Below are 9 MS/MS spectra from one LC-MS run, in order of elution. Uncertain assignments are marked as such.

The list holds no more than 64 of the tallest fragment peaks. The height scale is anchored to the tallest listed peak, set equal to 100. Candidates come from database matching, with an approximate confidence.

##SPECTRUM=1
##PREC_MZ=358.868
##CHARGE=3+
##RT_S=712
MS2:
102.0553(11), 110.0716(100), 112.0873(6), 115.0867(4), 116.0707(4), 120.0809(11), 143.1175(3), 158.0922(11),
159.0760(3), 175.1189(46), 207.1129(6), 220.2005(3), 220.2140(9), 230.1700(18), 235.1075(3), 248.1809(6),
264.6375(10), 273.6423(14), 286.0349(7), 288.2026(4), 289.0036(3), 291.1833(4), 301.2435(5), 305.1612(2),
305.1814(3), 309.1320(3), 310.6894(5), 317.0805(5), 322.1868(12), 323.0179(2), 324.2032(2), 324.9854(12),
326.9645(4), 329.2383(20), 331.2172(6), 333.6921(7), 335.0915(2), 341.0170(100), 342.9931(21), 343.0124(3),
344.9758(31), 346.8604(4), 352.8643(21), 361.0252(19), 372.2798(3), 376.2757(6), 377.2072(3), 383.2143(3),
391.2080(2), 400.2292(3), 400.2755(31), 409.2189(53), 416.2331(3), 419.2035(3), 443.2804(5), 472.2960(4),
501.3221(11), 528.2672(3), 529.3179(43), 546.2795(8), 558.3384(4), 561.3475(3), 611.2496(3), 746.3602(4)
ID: (tmt)-VAEHSFR, 99%
Annotated peaks: 102.0553: imm E | 110.0716: imm H | 112.0873: imm R-NH3 | 120.0809: imm F | 158.0922: y1-NH3 | 175.1189: y1 | 207.1129: internal SF-CO | 230.1700: tag ion | 235.1075: internal SF | 264.6375: y4-H2O^2+ | 273.6423: y4^2+ | 301.2435: a1 | 305.1612: y2-NH3 | 322.1868: y2 | 329.2383: b1 | 333.6921: b4^2+ | 352.8643: prec-H2O^3+ | 372.2798: a2 | 377.2072: b5^2+ | 391.2080: y3-H2O | 400.2755: b2 | 409.2189: y3 | 501.3221: a3 | 528.2672: y4-H2O | 529.3179: b3 | 546.2795: y4 | 746.3602: y6

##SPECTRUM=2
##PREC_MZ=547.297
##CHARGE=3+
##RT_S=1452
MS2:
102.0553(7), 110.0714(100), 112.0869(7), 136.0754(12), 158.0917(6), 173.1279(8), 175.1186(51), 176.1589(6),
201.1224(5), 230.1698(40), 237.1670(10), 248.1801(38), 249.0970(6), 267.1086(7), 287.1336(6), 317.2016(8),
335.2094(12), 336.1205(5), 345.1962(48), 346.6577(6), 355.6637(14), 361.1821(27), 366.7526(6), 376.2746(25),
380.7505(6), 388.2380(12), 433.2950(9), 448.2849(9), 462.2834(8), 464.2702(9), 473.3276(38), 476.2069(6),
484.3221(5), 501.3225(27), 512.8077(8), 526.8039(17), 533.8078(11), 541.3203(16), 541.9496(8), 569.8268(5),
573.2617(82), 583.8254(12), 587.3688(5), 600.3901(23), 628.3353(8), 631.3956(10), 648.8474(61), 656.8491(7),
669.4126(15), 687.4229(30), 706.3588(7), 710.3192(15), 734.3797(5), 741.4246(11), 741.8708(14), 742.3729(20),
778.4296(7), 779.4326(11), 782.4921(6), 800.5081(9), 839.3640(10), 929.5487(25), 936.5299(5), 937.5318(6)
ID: (tmt)-SAIVSIEHPDADR selected as M+1, 99%
Annotated peaks: 102.0553: imm E | 110.0714: imm H | 112.0869: imm R-NH3 | 158.0917: y1-NH3 | 173.1279: internal SI-CO | 175.1186: y1 | 201.1224: internal SI | 230.1698: tag ion | 249.0970: internal EH-H2O | 267.1086: internal EH | 287.1336: y5^2+ | 317.2016: b1 | 346.6577: y6-H2O^2+ | 355.6637: y6^2+ | 361.1821: y3 | 388.2380: b2 | 473.3276: a3 | 476.2069: y4 | 501.3225: b3 | 533.8078: b8^2+ | 573.2617: y5 | 600.3901: b4 | 669.4126: b5-H2O | 687.4229: b5 | 710.3192: y6 | 782.4921: b6-H2O | 800.5081: b6 | 839.3640: y7 | 929.5487: b7

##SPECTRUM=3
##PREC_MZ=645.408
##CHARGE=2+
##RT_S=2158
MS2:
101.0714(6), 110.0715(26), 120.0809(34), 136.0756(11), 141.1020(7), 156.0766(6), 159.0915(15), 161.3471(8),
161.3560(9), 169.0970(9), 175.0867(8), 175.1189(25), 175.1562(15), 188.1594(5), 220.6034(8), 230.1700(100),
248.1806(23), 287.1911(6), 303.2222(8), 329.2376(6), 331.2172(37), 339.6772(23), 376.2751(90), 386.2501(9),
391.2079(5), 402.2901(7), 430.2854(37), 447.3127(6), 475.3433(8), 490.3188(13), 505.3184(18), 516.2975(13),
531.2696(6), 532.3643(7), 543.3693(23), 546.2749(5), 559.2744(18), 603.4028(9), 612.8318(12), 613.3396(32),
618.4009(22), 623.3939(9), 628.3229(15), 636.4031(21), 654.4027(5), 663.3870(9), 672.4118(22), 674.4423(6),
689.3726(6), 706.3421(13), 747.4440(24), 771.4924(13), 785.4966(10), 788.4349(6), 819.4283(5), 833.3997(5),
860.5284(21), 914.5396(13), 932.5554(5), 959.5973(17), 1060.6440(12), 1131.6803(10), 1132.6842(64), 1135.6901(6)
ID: (tmt)-TVIELEK(tmt), 99%
Annotated peaks: 230.1700: tag ion | 303.2222: a1 | 331.2172: b1 | 376.2751: y1 | 402.2901: a2 | 430.2854: b2 | 505.3184: y2 | 543.3693: b3 | 618.4009: y3 | 636.4031: prec-H2O^2+ | 654.4027: b4-H2O | 672.4118: b4 | 747.4440: y4 | 785.4966: b5 | 860.5284: y5 | 914.5396: b6 | 959.5973: y6

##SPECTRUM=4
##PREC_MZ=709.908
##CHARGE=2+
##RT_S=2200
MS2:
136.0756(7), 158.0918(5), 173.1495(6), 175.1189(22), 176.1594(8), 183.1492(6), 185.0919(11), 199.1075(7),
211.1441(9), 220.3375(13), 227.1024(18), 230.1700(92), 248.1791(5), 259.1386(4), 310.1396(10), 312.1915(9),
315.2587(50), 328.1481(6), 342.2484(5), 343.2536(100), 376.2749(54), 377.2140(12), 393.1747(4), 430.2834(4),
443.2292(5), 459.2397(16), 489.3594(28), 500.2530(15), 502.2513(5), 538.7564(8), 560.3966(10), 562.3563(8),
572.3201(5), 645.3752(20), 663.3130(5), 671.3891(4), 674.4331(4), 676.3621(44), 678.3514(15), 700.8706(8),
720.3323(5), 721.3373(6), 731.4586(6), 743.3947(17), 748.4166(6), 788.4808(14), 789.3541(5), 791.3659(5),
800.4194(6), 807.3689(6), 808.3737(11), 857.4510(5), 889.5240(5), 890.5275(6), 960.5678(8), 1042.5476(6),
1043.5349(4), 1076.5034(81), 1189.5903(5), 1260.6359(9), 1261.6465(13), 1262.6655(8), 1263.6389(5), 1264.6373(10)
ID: (tmt)-GGDLVGEWK(tmt), 65%
Annotated peaks: 230.1700: tag ion | 376.2749: y1 | 459.2397: b3 | 562.3563: y2 | 572.3201: b4 | 671.3891: b5 | 748.4166: y4 | 857.4510: b7 | 960.5678: y6 | 1043.5349: b8

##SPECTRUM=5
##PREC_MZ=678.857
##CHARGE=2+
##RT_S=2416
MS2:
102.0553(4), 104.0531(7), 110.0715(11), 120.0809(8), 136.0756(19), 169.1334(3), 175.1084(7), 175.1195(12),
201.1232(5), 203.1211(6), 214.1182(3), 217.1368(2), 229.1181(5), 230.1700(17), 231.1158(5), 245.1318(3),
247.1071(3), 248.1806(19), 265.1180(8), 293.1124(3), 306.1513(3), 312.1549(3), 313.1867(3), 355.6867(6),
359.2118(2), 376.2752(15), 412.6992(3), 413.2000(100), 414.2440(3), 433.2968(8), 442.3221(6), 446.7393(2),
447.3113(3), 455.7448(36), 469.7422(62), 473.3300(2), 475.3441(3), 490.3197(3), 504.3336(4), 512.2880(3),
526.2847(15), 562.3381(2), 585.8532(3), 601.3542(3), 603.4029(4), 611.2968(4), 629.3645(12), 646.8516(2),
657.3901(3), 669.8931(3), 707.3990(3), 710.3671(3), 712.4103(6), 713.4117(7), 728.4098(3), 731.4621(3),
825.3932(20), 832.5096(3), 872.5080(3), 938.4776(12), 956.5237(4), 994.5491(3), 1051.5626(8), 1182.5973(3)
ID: (tmt)-EHDVDILMVG, 99%
Annotated peaks: 102.0553: imm E | 104.0531: imm M | 110.0715: imm H | 175.1084: y2 | 201.1232: internal DI-CO | 203.1211: internal MV-CO | 217.1368: internal LM-CO | 229.1181: internal DI | 230.1700: tag ion | 231.1158: internal MV | 245.1318: internal LM | 306.1513: y3 | 359.2118: b1 | 413.2000: b5^2+ | 469.7422: b6^2+ | 526.2847: b7^2+ | 611.2968: b3 | 710.3671: b4 | 825.3932: b5 | 938.4776: b6 | 1051.5626: b7 | 1182.5973: b8

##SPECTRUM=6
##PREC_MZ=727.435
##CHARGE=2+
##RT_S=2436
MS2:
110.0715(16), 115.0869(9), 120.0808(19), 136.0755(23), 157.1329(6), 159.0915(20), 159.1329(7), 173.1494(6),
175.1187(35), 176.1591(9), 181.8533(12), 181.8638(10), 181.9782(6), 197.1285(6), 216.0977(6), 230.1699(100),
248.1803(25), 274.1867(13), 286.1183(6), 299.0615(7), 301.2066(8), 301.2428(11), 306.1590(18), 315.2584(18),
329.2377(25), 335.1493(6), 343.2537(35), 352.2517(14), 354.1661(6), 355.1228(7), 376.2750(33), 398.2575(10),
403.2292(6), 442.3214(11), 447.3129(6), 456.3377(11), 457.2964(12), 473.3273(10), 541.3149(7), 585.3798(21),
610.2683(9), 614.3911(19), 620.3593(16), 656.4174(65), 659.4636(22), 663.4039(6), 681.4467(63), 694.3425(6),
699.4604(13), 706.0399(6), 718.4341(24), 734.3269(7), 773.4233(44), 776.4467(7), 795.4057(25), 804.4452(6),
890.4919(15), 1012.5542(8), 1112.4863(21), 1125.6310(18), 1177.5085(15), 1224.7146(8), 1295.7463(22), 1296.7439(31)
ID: (tmt)-VISEDIGLK(tmt) and a sodium ion in place of a proton (+21.982 Da), position not fixed by the fragments, 90%
Annotated peaks: 230.1699: tag ion | 301.2428: a1 | 329.2377: b1 | 376.2750: y1 | 442.3214: b2 | 659.4636: y4 | 718.4341: prec-H2O^2+ | 795.4057: b5 | 1012.5542: y7 | 1125.6310: y8

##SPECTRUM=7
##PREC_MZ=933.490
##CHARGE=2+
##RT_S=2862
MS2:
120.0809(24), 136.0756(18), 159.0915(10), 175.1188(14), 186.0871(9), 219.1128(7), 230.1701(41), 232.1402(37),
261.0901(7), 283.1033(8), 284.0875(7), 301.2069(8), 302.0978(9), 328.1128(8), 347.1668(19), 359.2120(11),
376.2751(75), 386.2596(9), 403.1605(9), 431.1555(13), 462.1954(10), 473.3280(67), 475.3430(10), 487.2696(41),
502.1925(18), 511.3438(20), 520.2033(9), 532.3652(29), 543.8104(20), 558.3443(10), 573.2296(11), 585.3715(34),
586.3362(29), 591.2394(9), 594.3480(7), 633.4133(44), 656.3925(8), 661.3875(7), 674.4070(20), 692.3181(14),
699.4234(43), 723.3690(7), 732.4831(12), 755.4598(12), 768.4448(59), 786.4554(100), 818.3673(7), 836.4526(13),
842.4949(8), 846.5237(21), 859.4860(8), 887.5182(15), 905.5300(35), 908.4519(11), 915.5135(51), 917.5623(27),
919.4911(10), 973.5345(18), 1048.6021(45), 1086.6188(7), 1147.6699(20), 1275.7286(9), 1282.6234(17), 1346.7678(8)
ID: EGDFAAQVMANVTGVK(tmt), 99%
Annotated peaks: 120.0809: imm F | 230.1701: tag ion | 284.0875: b3-H2O | 302.0978: b3 | 376.2751: y1 | 431.1555: b4-H2O | 475.3430: y2 | 502.1925: b5-H2O | 520.2033: b5 | 532.3652: y3 | 573.2296: b6-H2O | 591.2394: b6 | 633.4133: y4 | 732.4831: y5 | 818.3673: b8 | 846.5237: y6 | 917.5623: y7 | 1048.6021: y8 | 1147.6699: y9 | 1275.7286: y10 | 1346.7678: y11

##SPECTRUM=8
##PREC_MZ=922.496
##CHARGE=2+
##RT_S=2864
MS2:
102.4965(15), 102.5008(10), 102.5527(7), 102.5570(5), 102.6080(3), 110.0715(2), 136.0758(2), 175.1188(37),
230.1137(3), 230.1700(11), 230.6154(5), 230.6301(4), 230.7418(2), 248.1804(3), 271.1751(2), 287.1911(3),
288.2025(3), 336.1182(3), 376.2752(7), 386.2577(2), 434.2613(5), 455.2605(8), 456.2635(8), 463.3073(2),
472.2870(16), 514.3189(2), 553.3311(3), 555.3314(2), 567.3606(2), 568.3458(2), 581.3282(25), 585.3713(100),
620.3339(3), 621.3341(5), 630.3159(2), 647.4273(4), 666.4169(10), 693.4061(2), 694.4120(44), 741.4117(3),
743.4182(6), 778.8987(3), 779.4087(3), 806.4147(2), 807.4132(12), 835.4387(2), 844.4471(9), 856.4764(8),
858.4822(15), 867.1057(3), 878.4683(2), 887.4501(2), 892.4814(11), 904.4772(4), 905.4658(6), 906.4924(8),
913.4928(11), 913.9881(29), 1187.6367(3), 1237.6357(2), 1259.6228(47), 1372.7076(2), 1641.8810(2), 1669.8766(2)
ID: (tmt)-GVQFIGAGYDIPSIR, carrying a sodium ion in place of a proton (+21.982 Da) at an undetermined site, 90%
Annotated peaks: 136.0758: imm Y | 175.1188: y1 | 230.1700: tag ion | 271.1751: y2-NH3 | 287.1911: b1 | 288.2025: y2 | 386.2577: b2 | 455.2605: y4-NH3 | 472.2870: y4 | 514.3189: b3 | 567.3606: y5-H2O | 568.3458: y5-NH3 | 585.3713: y5 | 779.4087: y14^2+ | 913.4928: prec-H2O^2+ | 913.9881: prec-NH3^2+ | 1259.6228: b10 | 1372.7076: b11 | 1641.8810: a14 | 1669.8766: b14

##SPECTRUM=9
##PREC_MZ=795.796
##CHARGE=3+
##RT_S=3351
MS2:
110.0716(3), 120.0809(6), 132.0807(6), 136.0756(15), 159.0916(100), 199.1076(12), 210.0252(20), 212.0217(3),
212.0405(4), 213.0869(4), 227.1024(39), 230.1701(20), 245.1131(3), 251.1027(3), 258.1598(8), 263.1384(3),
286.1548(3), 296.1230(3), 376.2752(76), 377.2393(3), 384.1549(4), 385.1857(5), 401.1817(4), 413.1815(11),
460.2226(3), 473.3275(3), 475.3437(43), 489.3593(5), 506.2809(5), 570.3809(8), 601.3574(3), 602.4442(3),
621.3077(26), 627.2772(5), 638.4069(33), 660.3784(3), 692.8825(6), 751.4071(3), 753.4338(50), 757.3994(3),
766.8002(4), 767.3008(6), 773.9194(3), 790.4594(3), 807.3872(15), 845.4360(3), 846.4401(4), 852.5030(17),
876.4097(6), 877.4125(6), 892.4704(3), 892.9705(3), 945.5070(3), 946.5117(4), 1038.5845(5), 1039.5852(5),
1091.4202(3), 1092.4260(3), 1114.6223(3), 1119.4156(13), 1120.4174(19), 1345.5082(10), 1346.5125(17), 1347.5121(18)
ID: (tmt)-DDM(ox)K(tmt)PILD(-h2o)EAAQIIK(tmt), 25%; or (tmt)-D(-h2o)DM(ox)K(tmt)PILDEAAQIIK(tmt), 5%; or (tmt)-DD(-h2o)M(ox)K(tmt)PILDEAAQIIK(tmt), 5%
Too few site-determining ions to place the modification firmly.
Annotated peaks (top candidate): 230.1701: tag ion | 376.2752: y1 | 460.2226: b2 | 489.3593: y2 | 602.4442: y3 | 692.8825: b8^2+ | 757.3994: b9^2+ | 892.4704: b12^2+ | 892.9705: b12^2+ 13C | 946.5117: b4-H2O

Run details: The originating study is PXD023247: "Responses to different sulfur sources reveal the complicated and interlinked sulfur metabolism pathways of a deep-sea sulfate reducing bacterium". The material is from Oceanidesulfovibrio marinus. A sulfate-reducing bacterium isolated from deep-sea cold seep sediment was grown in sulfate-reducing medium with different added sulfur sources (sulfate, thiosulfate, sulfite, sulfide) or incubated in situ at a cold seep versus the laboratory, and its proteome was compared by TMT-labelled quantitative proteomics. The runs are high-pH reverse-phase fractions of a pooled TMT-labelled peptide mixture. Enzymatic digestion was performed using trypsin. Fragment spectra were generated by HCD and measured on Q Exactive Plus.